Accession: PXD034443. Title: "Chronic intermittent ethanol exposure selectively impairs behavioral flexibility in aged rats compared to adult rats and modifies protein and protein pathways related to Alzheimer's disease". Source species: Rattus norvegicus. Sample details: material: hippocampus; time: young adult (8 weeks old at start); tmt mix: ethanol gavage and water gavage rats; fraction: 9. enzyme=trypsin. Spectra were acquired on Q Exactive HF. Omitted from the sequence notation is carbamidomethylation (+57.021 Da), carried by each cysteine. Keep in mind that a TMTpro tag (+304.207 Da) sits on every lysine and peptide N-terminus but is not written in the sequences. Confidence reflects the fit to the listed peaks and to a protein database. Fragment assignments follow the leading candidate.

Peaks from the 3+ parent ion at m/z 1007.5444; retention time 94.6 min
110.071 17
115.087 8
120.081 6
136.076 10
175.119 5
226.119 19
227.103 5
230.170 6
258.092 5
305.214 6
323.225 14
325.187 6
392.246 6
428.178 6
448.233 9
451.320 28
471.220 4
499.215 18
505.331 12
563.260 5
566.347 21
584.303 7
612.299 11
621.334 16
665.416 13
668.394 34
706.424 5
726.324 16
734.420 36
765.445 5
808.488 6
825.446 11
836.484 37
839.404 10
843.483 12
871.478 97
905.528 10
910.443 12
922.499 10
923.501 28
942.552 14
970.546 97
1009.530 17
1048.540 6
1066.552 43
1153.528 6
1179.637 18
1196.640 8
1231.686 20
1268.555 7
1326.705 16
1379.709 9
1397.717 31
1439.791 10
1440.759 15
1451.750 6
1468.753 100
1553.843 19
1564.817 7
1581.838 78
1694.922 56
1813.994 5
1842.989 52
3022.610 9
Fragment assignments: 451.320 (y1 +K); 566.347 (y2 +D); 665.416 (y3 +V); 825.446 (y4 +C); 922.499 (y5 +P); 1009.530 (y6 +S); 1066.552 (y7 +G); 1179.637 (y8 +L); 1326.705 (y9 +F); 1439.791 (y10 +L); 621.334 (b3 +GQM); 734.420 (b4 +I); 871.478 (b5 +H); 970.546 (b6 +V); 1196.640 (b8 +PE); 1397.717 (b10 +SN); 1468.753 (b11 +A); 1581.838 (b12 +I); 1694.922 (b13 +L); 1048.540 (y7-H2O); 1379.709 (b10-H2O); 1564.817 (b12-NH3); 706.424 (a4); 843.483 (a5); 942.552 (a6); 1440.759 (a11); 1553.843 (a12); 227.103 (int(PE)); 258.092 (int(PC)); 428.178 (int(PESN)); 499.215 (int(PESNA)); 612.299 (int(PESNAI)); 110.071 (H immonium); 120.081 (F immonium); 305.214 (cleaved tag)
Hits:
#1 GQMIHVPESNAILFLGSPCVDK, very strong, 99%
Modified residues: only the fixed ones | Formula: C122[13C]14H220N30[15N]4O38S2 | Error: -0.2 ppm | Cleavages seen: 17 of 21 | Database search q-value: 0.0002 | Residues whose order the peaks leave open: G1-M3, P7-E8, S9-N10